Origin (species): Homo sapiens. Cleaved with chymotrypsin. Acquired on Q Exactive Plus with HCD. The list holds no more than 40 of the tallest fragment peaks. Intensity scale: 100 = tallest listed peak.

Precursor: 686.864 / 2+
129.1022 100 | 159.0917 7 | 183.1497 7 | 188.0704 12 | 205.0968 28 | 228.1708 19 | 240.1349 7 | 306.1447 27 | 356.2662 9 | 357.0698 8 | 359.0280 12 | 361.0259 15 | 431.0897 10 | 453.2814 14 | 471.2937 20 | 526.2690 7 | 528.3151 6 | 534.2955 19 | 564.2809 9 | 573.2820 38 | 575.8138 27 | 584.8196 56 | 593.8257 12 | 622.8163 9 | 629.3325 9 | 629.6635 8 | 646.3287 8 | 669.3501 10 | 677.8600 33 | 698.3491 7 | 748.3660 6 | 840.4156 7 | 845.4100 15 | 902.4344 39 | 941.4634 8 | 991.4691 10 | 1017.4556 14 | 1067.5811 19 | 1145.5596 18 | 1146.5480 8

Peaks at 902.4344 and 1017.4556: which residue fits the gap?
With a residue mass of 115.0269, aspartate (D) matches the gap of 115.0212.

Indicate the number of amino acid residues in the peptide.
Peptide length = 13 residues.

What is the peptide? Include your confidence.
KVKDGPGGKEATW
Conf.: firm, 99%

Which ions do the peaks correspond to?
- 159.0917: W immonium
- 205.0968: y1
- 228.1708: b2
- 306.1447: y2
- 356.2662: b3
- 453.2814: b4-H2O
- 471.2937: b4
- 528.3151: b5
- 534.2955: b11^2
- 564.2809: y11-H2O^2
- 573.2820: y11^2
- 575.8138: b12-H2O^2
- 584.8196: b12^2
- 622.8163: y12^2
- 677.8600: prec-H2O^2
- 748.3660: y7
- 845.4100: y8
- 902.4344: y9
- 1017.4556: y10
- 1067.5811: b11
- 1145.5596: y11

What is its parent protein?
Sterol carrier protein 2 (SCP2, P22307), residues 462 to 474.

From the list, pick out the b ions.
b2, b3, b4, b5, b11 and b12.